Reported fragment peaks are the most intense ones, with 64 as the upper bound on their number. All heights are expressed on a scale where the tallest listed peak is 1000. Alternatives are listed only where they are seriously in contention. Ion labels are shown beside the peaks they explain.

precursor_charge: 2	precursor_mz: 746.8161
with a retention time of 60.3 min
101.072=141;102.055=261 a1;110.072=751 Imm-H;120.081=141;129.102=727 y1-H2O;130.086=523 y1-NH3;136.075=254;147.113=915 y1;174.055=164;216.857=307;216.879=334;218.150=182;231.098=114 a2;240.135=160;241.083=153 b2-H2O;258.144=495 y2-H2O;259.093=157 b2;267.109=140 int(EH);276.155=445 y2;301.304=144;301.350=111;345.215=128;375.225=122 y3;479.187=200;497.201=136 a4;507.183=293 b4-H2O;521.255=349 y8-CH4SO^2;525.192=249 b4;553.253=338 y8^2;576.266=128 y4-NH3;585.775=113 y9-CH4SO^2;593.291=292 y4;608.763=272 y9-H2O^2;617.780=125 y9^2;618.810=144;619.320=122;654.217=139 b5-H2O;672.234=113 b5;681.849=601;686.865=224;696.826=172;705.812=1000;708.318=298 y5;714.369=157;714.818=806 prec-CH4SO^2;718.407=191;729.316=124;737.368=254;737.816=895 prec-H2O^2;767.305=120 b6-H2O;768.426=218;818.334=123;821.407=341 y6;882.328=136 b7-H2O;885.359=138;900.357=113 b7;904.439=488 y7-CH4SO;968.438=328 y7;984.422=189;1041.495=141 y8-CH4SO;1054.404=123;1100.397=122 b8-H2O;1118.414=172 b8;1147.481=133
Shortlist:
- EEEHM[Oxidation]IDW[Dioxidation]VEK | fairly high, 90%
Mods: oxidation on M5 and dioxidation on W8 | Calculated monoisotopic mass: 1491.6188 Da | Error: -0.8 ppm | Matched intensity: 65% | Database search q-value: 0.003 | From protein: ATP synthase peripheral stalk subunit b, mitochondrial (Atp5pb, Q9CQQ7) | Position in protein: 211-221 | Species: Mus musculus | Neutral mass: 1491.618 Da | Order taken from the database: none

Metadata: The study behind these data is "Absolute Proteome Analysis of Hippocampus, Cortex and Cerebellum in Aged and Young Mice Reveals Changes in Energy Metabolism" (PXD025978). The analysed material came from Mus musculus. Recorded for this sample: strain: C57BL/10J; extract: SDS lysate, MED FASP LysC and trypsin digest. The enzyme used for digestion was trypsin. Instrument: Q Exactive HF, HCD.